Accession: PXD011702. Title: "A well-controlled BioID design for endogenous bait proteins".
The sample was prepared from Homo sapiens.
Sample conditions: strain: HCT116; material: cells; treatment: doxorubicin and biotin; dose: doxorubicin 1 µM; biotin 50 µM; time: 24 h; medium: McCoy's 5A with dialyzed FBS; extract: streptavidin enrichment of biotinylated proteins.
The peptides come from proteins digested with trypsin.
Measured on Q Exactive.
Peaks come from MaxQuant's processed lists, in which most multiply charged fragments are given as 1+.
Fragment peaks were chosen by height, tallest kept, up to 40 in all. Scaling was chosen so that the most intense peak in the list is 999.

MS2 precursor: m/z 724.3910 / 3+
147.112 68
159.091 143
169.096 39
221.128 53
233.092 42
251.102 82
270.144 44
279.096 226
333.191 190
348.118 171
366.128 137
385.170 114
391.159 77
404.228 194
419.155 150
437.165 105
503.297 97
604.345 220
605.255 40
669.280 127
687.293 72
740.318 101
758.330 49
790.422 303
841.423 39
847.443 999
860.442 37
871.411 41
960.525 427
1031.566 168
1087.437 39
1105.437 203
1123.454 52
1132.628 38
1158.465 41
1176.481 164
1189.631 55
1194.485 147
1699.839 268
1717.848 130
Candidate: TFAGNTPLHLAAGLGYPTLTR (toss-up)
Precursor neutral mass: 2170.151 Da
Annotation: 404.23 is y7²⁺; 841.42 is b17²⁺; 790.42 is y7-NH3; 960.53 is y9-NH3; 1031.57 is y10-NH3; 221.13 is a2